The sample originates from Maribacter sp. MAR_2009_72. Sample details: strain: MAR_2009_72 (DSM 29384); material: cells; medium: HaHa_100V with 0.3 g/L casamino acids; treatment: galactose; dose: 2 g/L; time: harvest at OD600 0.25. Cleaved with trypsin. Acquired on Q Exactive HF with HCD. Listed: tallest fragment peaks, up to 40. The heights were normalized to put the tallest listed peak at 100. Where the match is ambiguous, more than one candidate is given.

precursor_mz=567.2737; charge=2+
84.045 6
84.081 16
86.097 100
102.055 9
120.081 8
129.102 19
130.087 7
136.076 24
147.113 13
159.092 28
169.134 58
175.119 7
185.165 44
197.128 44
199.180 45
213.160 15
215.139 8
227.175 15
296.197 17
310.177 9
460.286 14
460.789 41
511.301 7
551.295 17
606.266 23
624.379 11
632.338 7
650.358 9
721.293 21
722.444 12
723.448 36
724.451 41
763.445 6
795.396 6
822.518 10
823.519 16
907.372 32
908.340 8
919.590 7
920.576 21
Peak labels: 175.119 y1+, 606.266 y5+, 721.293 y6+, 907.372 y7+, 227.175 b2+, 199.180 a2+, 84.045 Imm-E-H2O, 86.097 Imm-L/I, 102.055 Imm-E, 159.092 Imm-W
Candidate peptides:
1. LLWDGENMR, fairly high
PTMs: none
Elemental formula: C49H76N14O15S
Calculated mass: 1132.5335 Da
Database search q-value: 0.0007
Measured neutral mass: 1132.533 Da
Residues the ladder does not order: G5-M8